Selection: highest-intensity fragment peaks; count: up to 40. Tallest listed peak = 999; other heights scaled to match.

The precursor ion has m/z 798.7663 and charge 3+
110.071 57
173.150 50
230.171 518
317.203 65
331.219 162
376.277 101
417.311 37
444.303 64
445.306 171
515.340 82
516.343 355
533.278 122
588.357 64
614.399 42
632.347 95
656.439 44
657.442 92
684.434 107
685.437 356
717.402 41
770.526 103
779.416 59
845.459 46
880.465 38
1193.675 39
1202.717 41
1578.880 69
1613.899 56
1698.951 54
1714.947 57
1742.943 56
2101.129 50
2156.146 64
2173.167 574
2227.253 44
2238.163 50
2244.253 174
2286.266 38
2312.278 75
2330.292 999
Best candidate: (tmt)-SSEVFTTFK(tmt)QEM(ox)EK(tmt)
Match probability: 90%
Alternative assignments: none close
Molecular formula: C98[13C]12H175N20[15N]3O33S; Calculated mass: 2393.2757 Da; Precursor error: +0.6 ppm; Intensity explained: 27%; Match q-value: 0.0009; Organism: Homo sapiens; Neutral mass: 2393.277 Da; Stretches of unproven order: S2-E3, T7-Q10, M12-E13
Explained peaks: 230.171: cleaved tag | 317.203: b1+ | 376.277: y1+ | 533.278: b3+ | 588.357: y3-CH4SO+ | 632.347: b4+ | 717.402: y4-CH4SO+ | 779.416: b5+ | 845.459: y5-CH4SO+ | 880.465: b6+ | 1202.717: y6-CH4SO+ | 1613.899: b10+ | 1698.951: y10-CH4SO+ | 1714.947: a11+ | 1742.943: b11+

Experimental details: Organism of origin: Homo sapiens. Recorded for this sample: strain: iPSC line with NKX2-1 GFP and SFTPC tdTomato reporters; material: iPSC-derived alveolar epithelial type 2 cells; genotype: doxycycline-inducible KRAS G12D in AAVS1; extract: whole proteome; tmt mix: doxycycline vs vehicle. Enzymatic digestion was performed using trypsin. Note that the instrument was Q Exactive HF-X. Charge deconvolution was applied to those fragments whose charge was readable.